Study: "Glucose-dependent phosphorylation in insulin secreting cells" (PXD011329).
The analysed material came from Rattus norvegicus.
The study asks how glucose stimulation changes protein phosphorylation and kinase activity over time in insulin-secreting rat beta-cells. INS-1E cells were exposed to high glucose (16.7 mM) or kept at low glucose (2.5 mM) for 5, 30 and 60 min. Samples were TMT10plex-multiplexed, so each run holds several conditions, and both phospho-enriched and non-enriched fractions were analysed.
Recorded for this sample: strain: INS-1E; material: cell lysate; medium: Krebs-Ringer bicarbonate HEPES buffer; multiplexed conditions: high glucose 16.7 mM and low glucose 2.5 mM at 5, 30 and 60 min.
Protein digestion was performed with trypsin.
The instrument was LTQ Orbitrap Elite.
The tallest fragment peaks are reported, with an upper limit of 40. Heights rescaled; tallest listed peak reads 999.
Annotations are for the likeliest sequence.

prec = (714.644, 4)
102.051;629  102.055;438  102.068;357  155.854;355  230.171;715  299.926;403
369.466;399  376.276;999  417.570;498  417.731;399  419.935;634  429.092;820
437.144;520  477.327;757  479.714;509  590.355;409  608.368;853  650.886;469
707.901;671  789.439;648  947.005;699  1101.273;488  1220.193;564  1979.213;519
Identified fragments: 102.06: imm. E, 230.17: tag ion, 376.28: y1, 477.33: y2, 590.36: y3-H2O, 608.37: y3, 707.90: b10²⁺, 789.44: b11²⁺, 947.01: b14²⁺
Assignment: (+229.16)-ETLVYLTHLDYVDTEIIMTK(+229.16)
Match confidence: 90%
Modified residues: a TMT 6/10/11-plex tag on the N-terminus and a TMT 6/10/11-plex tag on K20 | Share of listed intensity explained: 45% | Cleavages seen: 6 of 19 | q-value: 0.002 | Precursor neutral mass: 2854.547 Da